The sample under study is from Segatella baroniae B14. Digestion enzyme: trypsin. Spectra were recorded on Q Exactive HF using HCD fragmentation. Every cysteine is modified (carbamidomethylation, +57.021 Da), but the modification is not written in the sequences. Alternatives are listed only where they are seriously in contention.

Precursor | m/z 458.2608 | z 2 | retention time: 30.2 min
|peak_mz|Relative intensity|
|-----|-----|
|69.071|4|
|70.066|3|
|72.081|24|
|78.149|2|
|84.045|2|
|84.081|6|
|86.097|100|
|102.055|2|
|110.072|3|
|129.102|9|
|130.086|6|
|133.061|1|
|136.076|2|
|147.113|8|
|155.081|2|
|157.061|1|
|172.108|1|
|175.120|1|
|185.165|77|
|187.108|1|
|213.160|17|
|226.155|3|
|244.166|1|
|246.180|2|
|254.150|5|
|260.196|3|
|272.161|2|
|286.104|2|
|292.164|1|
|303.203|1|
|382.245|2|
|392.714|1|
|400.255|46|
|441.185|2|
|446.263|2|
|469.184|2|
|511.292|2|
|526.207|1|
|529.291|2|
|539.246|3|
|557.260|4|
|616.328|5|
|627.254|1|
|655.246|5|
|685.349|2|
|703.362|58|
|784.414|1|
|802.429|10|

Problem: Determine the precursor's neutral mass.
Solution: Subtract 1.00728 from the m/z and multiply the result by 2: 914.507 Da.

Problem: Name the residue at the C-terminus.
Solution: K (lysine).

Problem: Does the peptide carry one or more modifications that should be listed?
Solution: Negative.

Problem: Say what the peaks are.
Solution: y1 +K 147.113; y2 +V 246.180; y3 +G 303.203; y4 +P 400.255; y6 +SE 616.328; y7 +S 703.362; y8 +V 802.429; b2 +IV 213.160; y1-H2O 129.102; y1-NH3 130.086; y4-H2O 382.245; y5-H2O 511.292; y7-H2O 685.349; y8-H2O 784.414; y8-H2O++ 392.714; a2 185.165; PG internal 155.081; VS internal 187.108; PGV internal 254.150; imm P 70.066; imm V 72.081; imm E-H2O 84.045; imm K-NH3 84.081; imm L/I 86.097; imm E 102.055

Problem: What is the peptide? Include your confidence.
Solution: IVSSEPGVK
Estimated probability: 0.99